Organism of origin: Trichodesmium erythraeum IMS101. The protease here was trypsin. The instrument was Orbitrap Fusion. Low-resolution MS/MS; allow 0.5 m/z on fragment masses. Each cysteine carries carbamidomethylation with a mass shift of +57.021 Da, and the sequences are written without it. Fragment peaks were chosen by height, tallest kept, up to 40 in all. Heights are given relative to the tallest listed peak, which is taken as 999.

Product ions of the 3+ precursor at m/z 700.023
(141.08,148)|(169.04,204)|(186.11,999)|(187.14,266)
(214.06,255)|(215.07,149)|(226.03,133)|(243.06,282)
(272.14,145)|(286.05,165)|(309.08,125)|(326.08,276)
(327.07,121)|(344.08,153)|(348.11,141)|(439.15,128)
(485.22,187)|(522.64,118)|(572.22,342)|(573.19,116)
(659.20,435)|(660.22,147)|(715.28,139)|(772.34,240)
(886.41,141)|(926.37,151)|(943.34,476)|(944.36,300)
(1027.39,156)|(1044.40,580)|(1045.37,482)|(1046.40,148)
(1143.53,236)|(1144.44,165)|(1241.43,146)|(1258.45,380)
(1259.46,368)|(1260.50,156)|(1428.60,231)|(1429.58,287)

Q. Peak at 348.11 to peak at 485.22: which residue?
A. With a residue mass of 137.06, histidine (H) matches the gap of 137.11.

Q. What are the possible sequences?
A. NVNQTLGIDVTGNLSSHNSK (99%)

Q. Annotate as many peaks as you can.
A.
348.11 y3+
485.22 y4+
243.06 y4++
572.22 y5+
659.20 y6+
772.34 y7+
886.41 y8+
943.34 y9+
1044.40 y10+
522.64 y10++
1143.53 y11+
1258.45 y12+
1428.60 y14+
715.28 y14++
214.06 b2+
926.37 y9-NH3+
1027.39 y10-NH3+
439.15 b4-NH3+
186.11 a2+
573.19 y5+ isotope
660.22 y6+ isotope
944.36 y9+ isotope
1045.37 y10+ isotope
1144.44 y11+ isotope
1259.46 y12+ isotope